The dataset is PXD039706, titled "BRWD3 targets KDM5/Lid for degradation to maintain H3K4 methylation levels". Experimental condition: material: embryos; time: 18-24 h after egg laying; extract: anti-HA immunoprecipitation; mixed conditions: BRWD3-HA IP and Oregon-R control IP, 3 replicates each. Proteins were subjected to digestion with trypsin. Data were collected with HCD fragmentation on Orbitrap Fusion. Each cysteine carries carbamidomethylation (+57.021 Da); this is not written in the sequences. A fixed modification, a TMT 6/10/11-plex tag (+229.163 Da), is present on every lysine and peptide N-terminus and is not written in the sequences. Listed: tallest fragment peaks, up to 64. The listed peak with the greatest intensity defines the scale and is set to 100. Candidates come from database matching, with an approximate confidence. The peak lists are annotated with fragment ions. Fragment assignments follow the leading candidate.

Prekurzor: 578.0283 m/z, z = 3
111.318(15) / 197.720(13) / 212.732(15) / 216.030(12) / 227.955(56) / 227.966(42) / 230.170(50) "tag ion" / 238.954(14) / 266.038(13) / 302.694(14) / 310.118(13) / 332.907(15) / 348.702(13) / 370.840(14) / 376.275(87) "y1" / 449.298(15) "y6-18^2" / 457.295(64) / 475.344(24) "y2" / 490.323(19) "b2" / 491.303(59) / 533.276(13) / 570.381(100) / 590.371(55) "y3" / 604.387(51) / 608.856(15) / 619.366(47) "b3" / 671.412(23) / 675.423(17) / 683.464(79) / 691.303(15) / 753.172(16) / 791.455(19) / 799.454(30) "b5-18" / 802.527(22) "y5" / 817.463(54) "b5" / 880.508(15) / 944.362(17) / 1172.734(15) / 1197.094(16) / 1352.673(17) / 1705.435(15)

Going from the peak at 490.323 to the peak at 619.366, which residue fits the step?
Difference 129.043, in line with glutamate (E) (residue mass 129.043).

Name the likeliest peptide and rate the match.
FIEPTILVDVK, high, 99%

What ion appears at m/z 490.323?
m/z 490.323 is identified as b2, representing the first 2 residues (FI), charge 1+.

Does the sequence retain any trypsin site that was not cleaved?
Missed sites: 0.